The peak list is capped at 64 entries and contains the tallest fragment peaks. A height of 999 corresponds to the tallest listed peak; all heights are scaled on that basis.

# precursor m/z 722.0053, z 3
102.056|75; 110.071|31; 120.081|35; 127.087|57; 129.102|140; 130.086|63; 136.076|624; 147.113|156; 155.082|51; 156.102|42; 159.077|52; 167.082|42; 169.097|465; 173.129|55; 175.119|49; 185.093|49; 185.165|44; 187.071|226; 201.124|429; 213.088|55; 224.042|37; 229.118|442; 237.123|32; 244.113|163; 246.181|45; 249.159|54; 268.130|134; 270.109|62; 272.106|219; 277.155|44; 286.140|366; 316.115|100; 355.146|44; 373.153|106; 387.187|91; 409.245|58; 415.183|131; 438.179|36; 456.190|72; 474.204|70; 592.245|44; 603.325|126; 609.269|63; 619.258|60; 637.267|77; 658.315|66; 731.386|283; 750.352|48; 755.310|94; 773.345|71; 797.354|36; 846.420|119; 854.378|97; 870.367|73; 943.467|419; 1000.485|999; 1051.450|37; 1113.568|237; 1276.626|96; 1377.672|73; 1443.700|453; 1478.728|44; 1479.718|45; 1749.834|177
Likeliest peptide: unassigned
Precursor neutral mass: 2162.994 Da

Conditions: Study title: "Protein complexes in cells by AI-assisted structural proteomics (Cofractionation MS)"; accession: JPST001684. Taxonomy: Bacillus subtilis subsp. subtilis str. 168. Sample details: strain: 168. The digest was prepared with trypsin. Instrument for these spectra: Q Exactive.